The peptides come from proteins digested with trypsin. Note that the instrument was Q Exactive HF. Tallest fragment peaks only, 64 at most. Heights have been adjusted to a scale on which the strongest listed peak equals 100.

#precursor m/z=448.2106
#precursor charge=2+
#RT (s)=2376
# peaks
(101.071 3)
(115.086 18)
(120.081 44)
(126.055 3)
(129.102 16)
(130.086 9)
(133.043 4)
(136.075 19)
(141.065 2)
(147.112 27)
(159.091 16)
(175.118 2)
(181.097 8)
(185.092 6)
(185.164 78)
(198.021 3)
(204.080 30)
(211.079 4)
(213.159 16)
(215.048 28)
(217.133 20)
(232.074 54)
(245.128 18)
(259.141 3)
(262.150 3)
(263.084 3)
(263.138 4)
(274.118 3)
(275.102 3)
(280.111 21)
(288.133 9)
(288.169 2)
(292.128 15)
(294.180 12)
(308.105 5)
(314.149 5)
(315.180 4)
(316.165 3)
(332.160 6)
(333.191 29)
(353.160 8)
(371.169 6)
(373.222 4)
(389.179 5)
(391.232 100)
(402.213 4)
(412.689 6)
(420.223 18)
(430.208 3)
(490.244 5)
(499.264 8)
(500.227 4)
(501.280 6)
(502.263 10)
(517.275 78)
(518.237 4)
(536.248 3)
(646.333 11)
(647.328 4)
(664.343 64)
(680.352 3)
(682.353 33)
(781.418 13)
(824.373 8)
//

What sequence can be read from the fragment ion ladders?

The precursor at m/z 448.2106 with charge 2+ has a neutral mass of 894.407 Da.

y series, read from the C-terminus, starting from water plus a proton (19.018):
y1 147.112: +128.094 = K
y2 333.191: +186.079 = W
y3 420.223: +87.032 = S
y4 517.275: +97.052 = P
y5 664.343: +147.068 = F
y6 824.373: +160.030 = C(+57.02)
What remains between the final y ion and the whole peptide (MH+)? 71.04 = A

Peptide: AC[+57.0215]FPSWK | calculated mass: 894.406 Da.

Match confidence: 99%
Assigned peaks: {"y1": 147.112, "y2": 333.191, "y3": 420.223, "y4": 517.275, "y4++": 259.141, "y5": 664.343, "y6": 824.373, "y6++": 412.689, "b2": 232.074, "y1-H2O": 129.102, "y1-NH3": 130.086, "y2-H2O": 315.180, "y2-NH3": 316.165, "y3-H2O": 402.213, "y4-H2O": 499.264, "y5-H2O": 646.333, "a2": 204.080, "PS internal": 185.092, "FP-CO internal": 217.133, "FP internal": 245.128, "SW internal": 274.118, "C[+57.0215]F-CO internal": 280.111, "C[+57.0215]F internal": 308.105, "FPS-H2O internal": 314.149, "FPS internal": 332.160, "PSW-H2O internal": 353.160, "PSW internal": 371.169, "FPSW internal": 518.237, "Imm-F": 120.081, "Imm-C(cam)": 133.043, "Imm-W": 159.091}